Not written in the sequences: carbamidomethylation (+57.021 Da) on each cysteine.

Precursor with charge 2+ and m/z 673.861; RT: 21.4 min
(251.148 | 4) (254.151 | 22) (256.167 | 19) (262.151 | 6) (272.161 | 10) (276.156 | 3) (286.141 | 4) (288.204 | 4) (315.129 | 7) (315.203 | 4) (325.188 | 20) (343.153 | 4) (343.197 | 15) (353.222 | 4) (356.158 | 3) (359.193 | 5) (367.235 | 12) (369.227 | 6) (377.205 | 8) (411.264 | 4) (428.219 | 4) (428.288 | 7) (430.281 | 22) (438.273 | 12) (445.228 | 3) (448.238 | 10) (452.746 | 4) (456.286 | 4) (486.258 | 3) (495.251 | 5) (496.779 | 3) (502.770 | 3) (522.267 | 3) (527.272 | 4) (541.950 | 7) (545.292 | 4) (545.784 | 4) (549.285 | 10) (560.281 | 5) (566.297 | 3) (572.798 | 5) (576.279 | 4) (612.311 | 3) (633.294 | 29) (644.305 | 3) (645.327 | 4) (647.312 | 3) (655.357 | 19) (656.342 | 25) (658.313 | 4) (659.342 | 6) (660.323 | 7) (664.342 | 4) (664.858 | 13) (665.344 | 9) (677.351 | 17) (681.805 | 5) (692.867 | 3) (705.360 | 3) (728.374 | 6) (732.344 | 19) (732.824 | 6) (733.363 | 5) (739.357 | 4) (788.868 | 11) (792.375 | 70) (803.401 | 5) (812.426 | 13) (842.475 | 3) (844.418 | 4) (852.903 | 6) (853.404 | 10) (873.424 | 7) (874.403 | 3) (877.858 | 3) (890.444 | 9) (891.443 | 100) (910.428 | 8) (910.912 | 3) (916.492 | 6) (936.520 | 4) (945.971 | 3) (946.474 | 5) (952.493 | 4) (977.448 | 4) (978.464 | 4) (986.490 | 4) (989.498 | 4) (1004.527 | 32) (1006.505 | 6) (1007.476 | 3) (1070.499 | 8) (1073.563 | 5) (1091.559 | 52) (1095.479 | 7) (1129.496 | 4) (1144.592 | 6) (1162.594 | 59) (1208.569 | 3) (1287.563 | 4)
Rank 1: ALASLVDQTAETK, probability 99%
Modifications: none
Bond coverage: 9 of 12
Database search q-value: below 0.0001
Neutral mass: 1345.707 Da
Order not shown by the fragments: A1-L2, E11-K13
Interpreted peaks: {"254.151": "LAS-H2O internal", "256.167": "b3", "272.161": "LAS internal", "315.203": "a4", "325.188": "b4-H2O", "343.197": "b4", "359.193": "y3-H2O", "377.205": "y3", "428.288": "a5", "438.273": "b5-H2O", "448.238": "y4", "456.286": "b5", "502.770": "y9 2+", "549.285": "y5", "572.798": "y11-H2O 2+", "659.342": "y6-H2O", "660.323": "y6-NH3", "664.858": "precursor-H2O 2+", "665.344": "precursor-NH3 2+", "677.351": "y6", "792.375": "y7", "873.424": "y8-H2O", "874.403": "y8-NH3", "891.443": "y8", "1004.527": "y9", "1073.563": "y10-H2O", "1091.559": "y10", "1144.592": "y11-H2O", "1162.594": "y11"}

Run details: Proteolytic enzyme: trypsin. Mass spectrometer Orbitrap Exploris 480, fragmentation HCD.